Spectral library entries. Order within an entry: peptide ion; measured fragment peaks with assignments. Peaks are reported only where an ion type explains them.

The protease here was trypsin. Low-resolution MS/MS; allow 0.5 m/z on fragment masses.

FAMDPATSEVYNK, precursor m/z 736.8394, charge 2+
219.13 | 19 b2;
261.14 | 10 y2;
350.12 | 8 b3;
424.23 | 33 y3;
437.25 | 11 a4;
465.22 | 77 b4;
523.38 | 15 y4;
562.25 | 8 b5;
633.34 | 9 b6;
652.33 | 8 y5;
728.70 | 62 p-17(2+);
822.46 | 11 y7-18;
1008.59 | 100 y9;
1049.52 | 9 b10;
1123.59 | 23 y10
Chance of being right: 0.99